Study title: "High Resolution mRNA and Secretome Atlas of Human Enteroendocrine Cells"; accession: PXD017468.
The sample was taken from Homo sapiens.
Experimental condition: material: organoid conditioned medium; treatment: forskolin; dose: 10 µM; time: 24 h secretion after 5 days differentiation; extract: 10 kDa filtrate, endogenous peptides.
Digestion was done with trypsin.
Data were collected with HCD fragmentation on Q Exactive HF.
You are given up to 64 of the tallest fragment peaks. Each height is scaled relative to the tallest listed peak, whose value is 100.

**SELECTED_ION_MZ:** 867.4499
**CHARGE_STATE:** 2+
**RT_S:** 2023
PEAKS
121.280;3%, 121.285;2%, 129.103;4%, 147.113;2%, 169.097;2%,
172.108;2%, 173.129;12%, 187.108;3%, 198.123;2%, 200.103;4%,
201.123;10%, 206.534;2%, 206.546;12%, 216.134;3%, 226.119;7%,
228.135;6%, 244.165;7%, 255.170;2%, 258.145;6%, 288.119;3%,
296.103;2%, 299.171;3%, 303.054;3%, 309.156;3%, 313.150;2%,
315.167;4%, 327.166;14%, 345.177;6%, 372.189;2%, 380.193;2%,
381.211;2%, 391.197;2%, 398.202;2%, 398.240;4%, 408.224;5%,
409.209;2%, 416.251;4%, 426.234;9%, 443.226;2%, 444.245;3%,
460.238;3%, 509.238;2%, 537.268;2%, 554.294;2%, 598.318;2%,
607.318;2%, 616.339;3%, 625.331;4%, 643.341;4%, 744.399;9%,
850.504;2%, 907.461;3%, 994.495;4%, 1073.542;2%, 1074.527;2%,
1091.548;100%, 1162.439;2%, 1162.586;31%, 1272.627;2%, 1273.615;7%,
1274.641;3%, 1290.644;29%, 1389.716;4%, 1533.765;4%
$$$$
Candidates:
* SLGSVQAPSYGARPVSSA | 99%
Calculated mass: 1732.8744 Da
Bonds covered: 11 of 17
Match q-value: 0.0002
Species: Homo sapiens
Cleavage: one end was not made by the enzyme
Labelled peaks: y5 at 460.238; y6 at 616.339; y8 at 744.399; y9 at 907.461; y10 at 994.495; y11 at 1091.548; y12 at 1162.586; y13 at 1290.644; y14 at 1389.716; y16 at 1533.765; b2 at 201.123; b3 at 258.145; b4 at 345.177; b5 at 444.245; b7 at 643.341; b13 at 1274.641; y11-H2O at 1073.542; y11-NH3 at 1074.527; y11-H2O++ at 537.268; y13-H2O at 1272.627; y13-NH3 at 1273.615; b4-H2O at 327.166; b5-H2O at 426.234; b6-H2O at 554.294; b7-H2O at 625.331; a2 at 173.129; a5 at 416.251; int(AP) at 169.097; int(QA-CO) at 172.108; int(SV) at 187.108; int(QA) at 200.103; int(VQ) at 228.135; int(VQA) at 299.171; int(SVQ) at 315.167; int(GSVQ) at 372.189